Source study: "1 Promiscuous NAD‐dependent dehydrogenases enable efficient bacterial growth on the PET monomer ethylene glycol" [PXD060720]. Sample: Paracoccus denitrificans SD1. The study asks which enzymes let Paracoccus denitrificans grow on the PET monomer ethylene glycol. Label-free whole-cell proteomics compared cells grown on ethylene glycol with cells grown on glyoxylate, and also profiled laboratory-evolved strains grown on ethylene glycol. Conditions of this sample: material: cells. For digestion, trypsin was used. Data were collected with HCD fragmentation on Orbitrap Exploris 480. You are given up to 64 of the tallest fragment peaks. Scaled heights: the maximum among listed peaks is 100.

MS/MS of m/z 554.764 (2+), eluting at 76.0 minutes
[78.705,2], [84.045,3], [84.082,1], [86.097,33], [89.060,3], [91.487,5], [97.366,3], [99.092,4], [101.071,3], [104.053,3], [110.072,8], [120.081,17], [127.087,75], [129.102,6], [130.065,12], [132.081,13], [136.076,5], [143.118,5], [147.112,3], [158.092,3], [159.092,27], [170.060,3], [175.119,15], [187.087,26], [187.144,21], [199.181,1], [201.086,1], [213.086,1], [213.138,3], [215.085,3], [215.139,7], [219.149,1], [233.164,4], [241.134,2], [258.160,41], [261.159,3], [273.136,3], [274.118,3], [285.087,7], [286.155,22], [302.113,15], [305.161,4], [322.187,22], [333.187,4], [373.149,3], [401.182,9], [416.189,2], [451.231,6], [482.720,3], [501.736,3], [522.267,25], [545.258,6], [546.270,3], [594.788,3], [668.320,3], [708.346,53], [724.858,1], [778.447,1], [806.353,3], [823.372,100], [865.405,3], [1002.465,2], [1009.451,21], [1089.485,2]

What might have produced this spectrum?
VWDWAEFR
Confidence in the match: 0.98

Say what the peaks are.
mz,ion
823.372,y6
708.346,y5
258.160,a2
159.092,imm. W
522.267,y4
286.155,b2
322.187,y2
1009.451,y7
120.081,imm. F
302.113,WD internal
175.119,y1
401.182,b3
451.231,y3
305.161,y2-NH3
373.149,DWA internal
158.092,y1-NH3
806.353,y6-NH3
84.045,imm. E-H2O
274.118,WD-CO internal
201.086,AE internal

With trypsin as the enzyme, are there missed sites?
No.

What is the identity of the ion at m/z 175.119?
The ion observed at m/z 175.119 is y1. It represents the last residue (R), charge 1+.

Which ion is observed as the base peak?
For m/z 823.372, the assignment is y6: the last 6 residues (DWAEFR), charge 1+.